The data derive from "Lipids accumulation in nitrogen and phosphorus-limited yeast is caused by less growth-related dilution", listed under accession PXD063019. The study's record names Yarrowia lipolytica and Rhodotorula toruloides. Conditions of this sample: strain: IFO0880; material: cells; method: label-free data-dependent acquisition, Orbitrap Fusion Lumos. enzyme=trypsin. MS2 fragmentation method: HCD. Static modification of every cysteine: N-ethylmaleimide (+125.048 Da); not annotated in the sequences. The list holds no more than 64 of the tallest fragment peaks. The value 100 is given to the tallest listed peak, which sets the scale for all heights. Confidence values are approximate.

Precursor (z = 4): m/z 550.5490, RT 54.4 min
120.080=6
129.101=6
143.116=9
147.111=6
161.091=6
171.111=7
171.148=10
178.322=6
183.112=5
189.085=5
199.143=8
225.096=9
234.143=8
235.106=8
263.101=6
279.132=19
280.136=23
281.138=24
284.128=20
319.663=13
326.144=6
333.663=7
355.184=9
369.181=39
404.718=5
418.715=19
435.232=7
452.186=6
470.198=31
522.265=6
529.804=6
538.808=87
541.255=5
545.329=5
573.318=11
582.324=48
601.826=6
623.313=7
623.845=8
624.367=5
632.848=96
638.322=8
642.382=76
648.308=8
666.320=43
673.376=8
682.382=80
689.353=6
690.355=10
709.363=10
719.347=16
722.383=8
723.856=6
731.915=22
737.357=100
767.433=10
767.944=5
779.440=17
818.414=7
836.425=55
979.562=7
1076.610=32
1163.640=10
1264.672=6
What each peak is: 147.111 y1 | 234.143 y2 | 545.329 y5 | 642.382 y6 | 779.440 y7 | 979.562 y9 | 1076.610 y10 | 538.808 y10++ | 1163.640 y11 | 582.324 y11++ | 632.848 y12++ | 682.382 y13++ | 731.915 y14++ | 767.433 y15++ | 225.096 b2 | 326.144 b3 | 470.198 b5 | 284.128 b6++ | 666.320 b7 | 333.663 b7++ | 737.357 b8 | 369.181 b8++ | 836.425 b9 | 418.715 b9++ | 129.101 y1-H2O | 624.367 y6-H2O | 529.804 y10-H2O++ | 573.318 y11-H2O++ | 623.845 y12-H2O++ | 673.376 y13-H2O++ | 452.186 b5-H2O | 648.308 b7-H2O | 719.347 b8-H2O | 818.414 b9-H2O | 638.322 a7 | 709.363 a8 | 143.116 internal VA-CO | 161.091 internal TS-CO | 171.111 internal VA | 171.148 internal VV-CO | 189.085 internal TS | 199.143 internal VV | 435.232 internal PSLH
Plausible peptides:
1) SHTSGPVAVVTSPSLHPPTLSK (prob. 99%)
PTMs: none
Chemical formula: C97H159N27O31
Mass error: -1.2 ppm
Explained intensity: 84%
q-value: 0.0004
Precursor neutral mass: 2198.167 Da
Stretches of unproven order: S1-H2, S4-G5, S14-L15, P18-L20